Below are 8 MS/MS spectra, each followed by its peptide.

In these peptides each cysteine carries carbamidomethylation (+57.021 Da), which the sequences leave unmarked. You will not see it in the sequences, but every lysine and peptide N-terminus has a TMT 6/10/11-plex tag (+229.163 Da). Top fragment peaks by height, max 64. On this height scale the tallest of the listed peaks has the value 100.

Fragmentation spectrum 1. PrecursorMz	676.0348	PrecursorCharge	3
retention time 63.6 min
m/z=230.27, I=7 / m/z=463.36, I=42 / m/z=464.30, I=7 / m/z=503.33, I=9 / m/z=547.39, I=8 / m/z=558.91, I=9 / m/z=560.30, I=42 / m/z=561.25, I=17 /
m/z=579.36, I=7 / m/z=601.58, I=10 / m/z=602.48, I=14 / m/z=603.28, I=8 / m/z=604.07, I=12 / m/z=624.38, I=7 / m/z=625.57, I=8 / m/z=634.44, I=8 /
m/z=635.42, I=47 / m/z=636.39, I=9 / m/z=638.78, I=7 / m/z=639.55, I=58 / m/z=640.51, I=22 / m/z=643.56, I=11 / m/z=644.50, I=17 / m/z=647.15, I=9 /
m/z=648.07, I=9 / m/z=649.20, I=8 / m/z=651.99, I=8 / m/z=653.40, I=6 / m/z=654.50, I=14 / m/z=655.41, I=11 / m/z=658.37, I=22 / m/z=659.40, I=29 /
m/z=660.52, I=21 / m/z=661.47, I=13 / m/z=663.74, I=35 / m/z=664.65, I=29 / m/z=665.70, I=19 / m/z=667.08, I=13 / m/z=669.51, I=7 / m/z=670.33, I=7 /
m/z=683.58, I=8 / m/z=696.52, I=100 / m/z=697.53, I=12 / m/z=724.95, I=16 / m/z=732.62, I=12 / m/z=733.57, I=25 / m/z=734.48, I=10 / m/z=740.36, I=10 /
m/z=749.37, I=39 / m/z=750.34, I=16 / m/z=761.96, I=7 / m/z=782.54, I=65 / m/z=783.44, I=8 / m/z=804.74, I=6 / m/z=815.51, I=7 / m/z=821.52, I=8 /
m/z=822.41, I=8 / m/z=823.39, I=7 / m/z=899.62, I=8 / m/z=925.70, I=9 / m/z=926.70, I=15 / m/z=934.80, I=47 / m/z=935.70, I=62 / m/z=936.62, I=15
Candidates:
* STESDVKADGDSK [almost certain]
Error: -0.4 ppm
Explained intensity: 36%
Cleavages seen: 7 of 12
Neutral mass: 2025.083 Da
Order not fixed by the main ion series: S1-E3, V6-K7, A8-D9, S12-K13
Peak identities:
- 463.36: y2
- 464.30: y2 isotope
- 547.39: b3
- 634.44: b4
- 635.42: y4
- 636.39: y4 isotope
- 639.55: y8 2+
- 696.52: b9 2+
- 724.95: b10 2+
- 740.36: y10 2+
- 749.37: b5
- 782.54: b11 2+
- 821.52: y6

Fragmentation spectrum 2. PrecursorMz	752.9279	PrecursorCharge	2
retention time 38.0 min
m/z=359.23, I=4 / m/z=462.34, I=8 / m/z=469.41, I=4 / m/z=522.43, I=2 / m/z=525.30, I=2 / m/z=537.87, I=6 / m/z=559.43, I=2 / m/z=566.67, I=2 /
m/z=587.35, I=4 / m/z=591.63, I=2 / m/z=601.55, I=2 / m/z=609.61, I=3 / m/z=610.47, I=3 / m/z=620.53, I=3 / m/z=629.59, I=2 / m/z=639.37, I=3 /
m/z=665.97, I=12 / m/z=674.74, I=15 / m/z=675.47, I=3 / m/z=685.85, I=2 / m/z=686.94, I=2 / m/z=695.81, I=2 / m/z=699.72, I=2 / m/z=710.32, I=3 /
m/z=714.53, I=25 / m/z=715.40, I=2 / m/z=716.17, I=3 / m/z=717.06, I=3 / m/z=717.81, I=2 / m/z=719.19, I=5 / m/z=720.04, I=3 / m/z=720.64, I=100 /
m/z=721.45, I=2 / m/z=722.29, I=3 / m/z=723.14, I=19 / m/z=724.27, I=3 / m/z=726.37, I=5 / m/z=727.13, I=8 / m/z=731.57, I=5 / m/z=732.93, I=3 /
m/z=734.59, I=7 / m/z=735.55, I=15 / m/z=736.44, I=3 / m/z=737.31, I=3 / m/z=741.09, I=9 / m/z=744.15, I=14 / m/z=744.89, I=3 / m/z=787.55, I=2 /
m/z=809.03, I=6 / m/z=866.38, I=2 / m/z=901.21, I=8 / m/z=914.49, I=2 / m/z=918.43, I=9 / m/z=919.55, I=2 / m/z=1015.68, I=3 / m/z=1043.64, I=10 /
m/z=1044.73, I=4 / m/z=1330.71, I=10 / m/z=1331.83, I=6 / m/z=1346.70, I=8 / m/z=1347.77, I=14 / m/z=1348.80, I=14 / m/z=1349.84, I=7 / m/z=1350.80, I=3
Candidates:
* KAQQETGER [almost certain]
Error: +0.1 ppm
Explained intensity: 20%
Cleavages seen: 4 of 8
Neutral mass: 1503.841 Da
Order not fixed by the main ion series: A2-Q4, T6-E8
Peak identities:
- 462.34: y4
- 559.43: a1
- 587.35: b1
- 665.97: b8 2+
- 744.15: precursor-H2O 2+
- 914.49: b4
- 918.43: y8
- 919.55: y8 isotope
- 1015.68: a5
- 1043.64: b5
- 1044.73: b5 isotope
- 1330.71: b8
- 1331.83: b8 isotope

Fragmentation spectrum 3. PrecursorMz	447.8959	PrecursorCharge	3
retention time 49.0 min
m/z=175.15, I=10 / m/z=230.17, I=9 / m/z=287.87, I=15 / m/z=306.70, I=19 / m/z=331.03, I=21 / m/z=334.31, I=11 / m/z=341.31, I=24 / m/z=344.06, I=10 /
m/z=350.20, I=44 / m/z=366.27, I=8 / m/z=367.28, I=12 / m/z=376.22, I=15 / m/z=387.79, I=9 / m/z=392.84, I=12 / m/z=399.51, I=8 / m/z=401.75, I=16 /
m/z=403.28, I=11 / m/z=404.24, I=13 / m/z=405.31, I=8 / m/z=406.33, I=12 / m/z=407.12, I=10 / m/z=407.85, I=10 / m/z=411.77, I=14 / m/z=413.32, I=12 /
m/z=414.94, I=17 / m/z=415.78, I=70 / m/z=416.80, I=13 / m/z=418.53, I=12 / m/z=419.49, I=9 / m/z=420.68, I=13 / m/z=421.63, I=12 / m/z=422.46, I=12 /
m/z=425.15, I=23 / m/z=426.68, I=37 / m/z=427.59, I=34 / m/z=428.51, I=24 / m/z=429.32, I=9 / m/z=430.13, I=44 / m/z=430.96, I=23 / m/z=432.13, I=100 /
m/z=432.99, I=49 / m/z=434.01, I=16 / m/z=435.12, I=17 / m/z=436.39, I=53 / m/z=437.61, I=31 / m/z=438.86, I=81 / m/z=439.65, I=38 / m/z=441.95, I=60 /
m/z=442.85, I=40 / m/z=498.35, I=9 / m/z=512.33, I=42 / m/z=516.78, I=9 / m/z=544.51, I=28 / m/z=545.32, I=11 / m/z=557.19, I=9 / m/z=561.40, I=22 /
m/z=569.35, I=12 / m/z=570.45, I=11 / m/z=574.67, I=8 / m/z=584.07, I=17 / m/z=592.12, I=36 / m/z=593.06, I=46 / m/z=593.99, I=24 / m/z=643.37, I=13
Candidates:
* HMNSMSHLR [almost certain]
Error: +1.1 ppm
Explained intensity: 19%
Cleavages seen: 6 of 8
Neutral mass: 1340.666 Da
Order not fixed by the main ion series: N3-S4, H7-L8
Peak identities:
- 175.15: y1
- 350.20: b4 2+
- 367.28: b1
- 415.78: b5 2+
- 425.15: y3
- 441.95: precursor-H2O 3+
- 498.35: b2
- 512.33: y4
- 643.37: y5

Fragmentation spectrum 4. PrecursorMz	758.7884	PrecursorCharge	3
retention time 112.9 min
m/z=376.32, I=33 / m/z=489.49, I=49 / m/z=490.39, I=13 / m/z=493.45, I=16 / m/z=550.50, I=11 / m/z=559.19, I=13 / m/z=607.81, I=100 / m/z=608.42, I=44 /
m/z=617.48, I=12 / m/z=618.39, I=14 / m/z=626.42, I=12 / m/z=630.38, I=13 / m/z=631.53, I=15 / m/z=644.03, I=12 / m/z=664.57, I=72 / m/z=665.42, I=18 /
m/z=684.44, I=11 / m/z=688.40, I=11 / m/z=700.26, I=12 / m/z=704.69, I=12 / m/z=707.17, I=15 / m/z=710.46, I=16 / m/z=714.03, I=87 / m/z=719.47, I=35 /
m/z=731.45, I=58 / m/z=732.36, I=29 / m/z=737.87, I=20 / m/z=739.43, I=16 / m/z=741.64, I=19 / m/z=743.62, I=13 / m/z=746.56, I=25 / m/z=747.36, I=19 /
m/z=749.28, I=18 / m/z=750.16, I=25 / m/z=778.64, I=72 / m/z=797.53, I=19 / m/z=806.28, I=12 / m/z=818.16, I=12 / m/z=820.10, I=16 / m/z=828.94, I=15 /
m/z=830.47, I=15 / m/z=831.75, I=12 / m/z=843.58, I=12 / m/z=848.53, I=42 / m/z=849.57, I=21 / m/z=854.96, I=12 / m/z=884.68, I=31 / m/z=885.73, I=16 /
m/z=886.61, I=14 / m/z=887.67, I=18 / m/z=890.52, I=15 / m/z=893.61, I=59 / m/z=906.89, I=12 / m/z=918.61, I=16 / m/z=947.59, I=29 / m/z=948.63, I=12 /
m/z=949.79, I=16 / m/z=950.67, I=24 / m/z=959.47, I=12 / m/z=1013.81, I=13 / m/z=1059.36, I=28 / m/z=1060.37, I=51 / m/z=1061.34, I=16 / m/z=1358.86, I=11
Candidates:
* TKSPNLDLVETEIK [almost certain]
Error: -0.8 ppm
Explained intensity: 48%
Cleavages seen: 8 of 13
Neutral mass: 2273.343 Da
Order not fixed by the main ion series: T1-L6
Peak identities:
- 376.32: y1
- 489.49: y2
- 490.39: y2 isotope
- 550.50: b6 2+
- 607.81: b7 2+
- 618.39: y3
- 664.57: b8 2+
- 714.03: b9 2+
- 719.47: y4
- 741.64: y11-H2O 2+
- 778.64: b10 2+
- 820.10: b11-H2O 2+
- 828.94: b11 2+
- 830.47: y5-H2O
- 848.53: y5
- 849.57: y5 isotope
- 884.68: b12-H2O 2+
- 893.61: b12 2+
- 947.59: y6
- 948.63: y6 isotope

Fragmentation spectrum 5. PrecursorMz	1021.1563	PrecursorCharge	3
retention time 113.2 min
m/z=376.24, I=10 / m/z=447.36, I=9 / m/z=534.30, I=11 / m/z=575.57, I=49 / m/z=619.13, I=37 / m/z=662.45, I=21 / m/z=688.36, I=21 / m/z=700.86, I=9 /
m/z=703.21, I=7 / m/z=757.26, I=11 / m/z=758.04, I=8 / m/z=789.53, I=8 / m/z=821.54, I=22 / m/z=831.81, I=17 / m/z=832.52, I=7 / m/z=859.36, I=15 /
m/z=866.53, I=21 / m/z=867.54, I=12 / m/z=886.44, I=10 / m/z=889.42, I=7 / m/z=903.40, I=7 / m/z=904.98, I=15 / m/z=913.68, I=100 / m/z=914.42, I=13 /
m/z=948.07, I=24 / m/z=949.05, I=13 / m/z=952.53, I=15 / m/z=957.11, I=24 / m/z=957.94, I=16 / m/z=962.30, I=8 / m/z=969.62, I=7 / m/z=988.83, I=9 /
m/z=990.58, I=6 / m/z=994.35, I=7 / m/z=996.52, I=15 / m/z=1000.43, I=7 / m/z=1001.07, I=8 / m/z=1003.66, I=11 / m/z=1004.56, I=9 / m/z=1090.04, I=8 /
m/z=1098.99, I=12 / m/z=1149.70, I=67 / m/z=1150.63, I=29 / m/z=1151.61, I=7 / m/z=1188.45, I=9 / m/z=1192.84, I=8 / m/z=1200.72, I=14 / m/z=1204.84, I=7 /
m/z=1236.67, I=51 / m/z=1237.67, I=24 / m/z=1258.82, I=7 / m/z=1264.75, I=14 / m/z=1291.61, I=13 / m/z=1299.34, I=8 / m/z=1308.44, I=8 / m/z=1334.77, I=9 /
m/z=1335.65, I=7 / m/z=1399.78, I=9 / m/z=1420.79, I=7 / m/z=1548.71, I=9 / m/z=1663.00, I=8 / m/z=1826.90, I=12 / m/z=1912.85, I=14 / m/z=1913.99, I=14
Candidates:
* NASSVSQDSWEQNYSPGEGFQSAK [almost certain]
Error: +0.1 ppm
Explained intensity: 74%
Cleavages seen: 13 of 23
Neutral mass: 3060.447 Da
Order not fixed by the main ion series: N1-V5, S6-Q7, D8-W10, P16-E18, G19-F20
Peak identities:
- 376.24: y1
- 447.36: y2
- 534.30: y3
- 575.57: y9 2+
- 619.13: y10 2+
- 662.45: y4
- 688.36: b5
- 700.86: y11 2+
- 757.26: y12 2+
- 821.54: y13 2+
- 831.81: b13 2+
- 866.53: y6
- 867.54: y6 isotope
- 903.40: b7
- 913.68: b14 2+
- 948.07: b15-H2O 2+
- 957.11: b15 2+
- 990.58: a8
- 996.52: b16-H2O 2+
- 1000.43: b8-H2O
- 1098.99: b18 2+
- 1149.70: y9
- 1150.63: y9 isotope
- 1200.72: b20 2+
- 1236.67: y10
- 1237.67: y10 isotope
- 1264.75: b21 2+
- 1291.61: b10
- 1299.34: b22-H2O 2+
- 1308.44: b22 2+
- 1334.77: b23-H2O 2+
- 1399.78: y11
- 1420.79: b11
- 1548.71: b12
- 1912.85: b15
- 1913.99: b15 isotope

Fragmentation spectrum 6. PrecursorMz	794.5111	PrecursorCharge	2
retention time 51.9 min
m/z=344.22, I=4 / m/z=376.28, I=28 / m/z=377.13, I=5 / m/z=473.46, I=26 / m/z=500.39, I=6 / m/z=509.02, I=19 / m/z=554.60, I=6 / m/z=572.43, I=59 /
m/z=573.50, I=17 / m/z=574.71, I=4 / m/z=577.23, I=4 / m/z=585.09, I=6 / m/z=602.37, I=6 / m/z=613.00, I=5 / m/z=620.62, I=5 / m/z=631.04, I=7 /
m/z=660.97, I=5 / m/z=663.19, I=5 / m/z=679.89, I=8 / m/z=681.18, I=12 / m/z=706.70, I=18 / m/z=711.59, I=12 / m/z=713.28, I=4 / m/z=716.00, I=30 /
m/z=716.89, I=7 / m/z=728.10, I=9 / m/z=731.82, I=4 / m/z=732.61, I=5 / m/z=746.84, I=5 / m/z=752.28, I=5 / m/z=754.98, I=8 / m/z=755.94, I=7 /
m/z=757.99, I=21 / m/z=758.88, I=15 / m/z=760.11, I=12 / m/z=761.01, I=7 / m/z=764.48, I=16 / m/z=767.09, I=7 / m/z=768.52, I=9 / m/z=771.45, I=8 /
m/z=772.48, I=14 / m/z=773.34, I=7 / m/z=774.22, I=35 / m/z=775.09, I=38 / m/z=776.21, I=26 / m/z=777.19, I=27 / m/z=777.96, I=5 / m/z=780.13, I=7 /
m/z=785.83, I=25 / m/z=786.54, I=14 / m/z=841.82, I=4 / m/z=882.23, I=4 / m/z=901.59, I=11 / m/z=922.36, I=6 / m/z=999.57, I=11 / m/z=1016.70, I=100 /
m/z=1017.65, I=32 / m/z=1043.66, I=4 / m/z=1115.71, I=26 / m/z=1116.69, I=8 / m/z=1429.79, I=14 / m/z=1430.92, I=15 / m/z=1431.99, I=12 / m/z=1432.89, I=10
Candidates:
* RKGTDVPK [highly likely]
Error: -0.0 ppm
Explained intensity: 44%
Cleavages seen: 4 of 7
Neutral mass: 1587.008 Da
Order not fixed by the main ion series: R1-T4
Peak identities:
- 344.22: y4 2+
- 376.28: y1
- 377.13: y1 isotope
- 473.46: y2
- 509.02: b5 2+
- 572.43: y3
- 573.50: y3 isotope
- 771.45: y5-NH3
- 772.48: a3
- 785.83: precursor-H2O 2+
- 901.59: b4
- 999.57: b5-NH3
- 1016.70: b5
- 1017.65: b5 isotope
- 1115.71: b6
- 1116.69: b6 isotope

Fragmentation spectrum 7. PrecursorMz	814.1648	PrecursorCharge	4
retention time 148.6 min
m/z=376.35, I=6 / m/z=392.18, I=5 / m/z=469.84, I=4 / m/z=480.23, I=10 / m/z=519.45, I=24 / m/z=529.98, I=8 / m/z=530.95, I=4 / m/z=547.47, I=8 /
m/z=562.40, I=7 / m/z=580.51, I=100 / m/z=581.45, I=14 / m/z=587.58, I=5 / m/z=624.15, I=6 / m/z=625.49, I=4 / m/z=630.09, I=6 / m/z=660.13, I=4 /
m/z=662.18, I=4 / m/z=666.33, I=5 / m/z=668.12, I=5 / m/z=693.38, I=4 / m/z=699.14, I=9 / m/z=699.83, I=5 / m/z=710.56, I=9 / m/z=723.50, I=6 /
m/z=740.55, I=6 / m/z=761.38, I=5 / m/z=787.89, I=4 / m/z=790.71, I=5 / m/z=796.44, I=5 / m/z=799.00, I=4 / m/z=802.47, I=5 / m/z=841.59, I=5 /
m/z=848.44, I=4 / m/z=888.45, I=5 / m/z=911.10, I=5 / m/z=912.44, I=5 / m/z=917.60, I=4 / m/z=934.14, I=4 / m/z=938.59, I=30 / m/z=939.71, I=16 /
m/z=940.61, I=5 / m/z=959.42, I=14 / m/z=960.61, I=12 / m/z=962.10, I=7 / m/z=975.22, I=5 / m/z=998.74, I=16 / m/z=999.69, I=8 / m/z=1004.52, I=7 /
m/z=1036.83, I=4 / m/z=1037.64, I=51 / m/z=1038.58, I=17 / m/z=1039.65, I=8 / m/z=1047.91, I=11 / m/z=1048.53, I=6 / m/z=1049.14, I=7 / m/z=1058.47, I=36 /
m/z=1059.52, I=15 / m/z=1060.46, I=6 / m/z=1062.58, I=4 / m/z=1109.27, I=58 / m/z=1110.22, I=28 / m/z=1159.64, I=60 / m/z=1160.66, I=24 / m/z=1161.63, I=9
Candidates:
* GFIYLDVPISDDSCIAVPPLEGFVMNR [highly likely]
Error: -3.1 ppm
Explained intensity: 55%
Cleavages seen: 9 of 26
Neutral mass: 3252.630 Da
Order not fixed by the main ion series: G1-I3, L5-D6, P8-A16, P19-E21, F23-R27
Peak identities:
- 519.45: y4 or a3
- 547.47: b3
- 580.51: y10 2+
- 666.33: y5
- 710.56: b4
- 723.50: y6
- 938.59: b6
- 939.71: b6 isotope
- 998.74: b16 2+
- 1037.64: b7
- 1038.58: b7 isotope
- 1047.91: b17 2+
- 1062.58: y9
- 1109.27: y20 2+
- 1159.64: y10
- 1160.66: y10 isotope

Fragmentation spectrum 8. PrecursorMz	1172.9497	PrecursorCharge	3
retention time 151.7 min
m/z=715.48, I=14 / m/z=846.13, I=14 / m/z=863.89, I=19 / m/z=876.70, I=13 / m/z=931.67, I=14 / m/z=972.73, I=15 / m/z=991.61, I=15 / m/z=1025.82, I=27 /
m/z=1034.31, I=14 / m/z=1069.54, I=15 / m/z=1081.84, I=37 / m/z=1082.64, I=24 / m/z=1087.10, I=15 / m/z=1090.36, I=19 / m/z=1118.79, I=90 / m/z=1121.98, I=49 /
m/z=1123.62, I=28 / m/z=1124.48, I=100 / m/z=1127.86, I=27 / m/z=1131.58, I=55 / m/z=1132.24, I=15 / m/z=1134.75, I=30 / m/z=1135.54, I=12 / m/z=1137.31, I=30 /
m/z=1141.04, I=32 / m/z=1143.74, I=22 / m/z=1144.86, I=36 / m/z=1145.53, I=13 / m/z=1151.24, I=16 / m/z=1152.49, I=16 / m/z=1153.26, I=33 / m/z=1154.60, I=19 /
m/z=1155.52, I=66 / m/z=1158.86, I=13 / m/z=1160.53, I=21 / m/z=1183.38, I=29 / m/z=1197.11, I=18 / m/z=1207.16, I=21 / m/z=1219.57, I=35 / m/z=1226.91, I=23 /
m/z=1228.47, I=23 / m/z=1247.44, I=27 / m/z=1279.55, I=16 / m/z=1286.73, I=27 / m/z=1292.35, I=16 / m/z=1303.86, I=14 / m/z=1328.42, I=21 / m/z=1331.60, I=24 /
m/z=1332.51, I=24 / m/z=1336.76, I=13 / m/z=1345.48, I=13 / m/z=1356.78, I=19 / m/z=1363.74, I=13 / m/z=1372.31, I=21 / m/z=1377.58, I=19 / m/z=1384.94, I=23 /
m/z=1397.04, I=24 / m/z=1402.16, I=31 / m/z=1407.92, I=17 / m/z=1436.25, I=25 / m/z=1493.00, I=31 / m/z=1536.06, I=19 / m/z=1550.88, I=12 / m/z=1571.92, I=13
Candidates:
* QLEDNIQRLEQEIQTLESEESQISAK [highly likely]
Error: -2.5 ppm
Explained intensity: 12%
Cleavages seen: 7 of 25
Neutral mass: 3515.827 Da
Order not fixed by the main ion series: Q1-D4, N5-Q14, T15-L16, S18-E19, S21-S24, A25-K26
Peak identities:
- 715.48: b4
- 991.61: y7
- 1155.52: b17 2+
- 1328.42: b20 2+
- 1336.76: y10
- 1402.16: y22 2+
- 1536.06: b24 2+
- 1550.88: y12

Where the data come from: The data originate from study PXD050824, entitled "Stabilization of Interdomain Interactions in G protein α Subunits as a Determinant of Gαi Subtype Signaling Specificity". In terms of species, the sample is from Homo sapiens. On-bead tryptic digestion of proximity-labeled proteins, TMT 11-plex labeling, high-pH reversed-phase fractionation into eight fractions; nanoLC C18 50 cm, Orbitrap Fusion with multinotch SPS-MS3 quantitation. Protein cleavage by trypsin. Mass spectrometer Orbitrap Fusion, fragmentation CID. The fragment scans are low resolution (about ±0.5 m/z).